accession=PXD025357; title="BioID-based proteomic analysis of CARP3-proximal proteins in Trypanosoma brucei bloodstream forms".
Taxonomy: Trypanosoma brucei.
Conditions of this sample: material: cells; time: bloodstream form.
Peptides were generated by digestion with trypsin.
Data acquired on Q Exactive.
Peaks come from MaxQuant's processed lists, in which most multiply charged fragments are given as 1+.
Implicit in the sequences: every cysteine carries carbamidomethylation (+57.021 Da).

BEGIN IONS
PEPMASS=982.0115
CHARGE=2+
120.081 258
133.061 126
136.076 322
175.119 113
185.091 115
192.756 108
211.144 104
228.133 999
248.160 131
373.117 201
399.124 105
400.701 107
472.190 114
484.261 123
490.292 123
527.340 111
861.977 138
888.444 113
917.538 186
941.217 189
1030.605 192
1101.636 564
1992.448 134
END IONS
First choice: INYPDCVALLNTVLETK (high, 90%)
Chemical formula: C87H143N21O28S
Theoretical neutral mass: 1962.0132 Da
Matched intensity: 58%
Backbone bonds with an ion: 6 of 16
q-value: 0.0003
From protein: aspartate--tRNA ligase (Tb06.28P18.1030, Q585M3)
Residues: 404-420
Neutral mass: 1962.008 Da
Annotated peaks: 136.076 imm. Y | 228.133 b2 | 248.160 y2 | 373.117 internal PDC | 490.292 y4 | 917.538 y8 | 1030.605 y9 | 1101.636 y10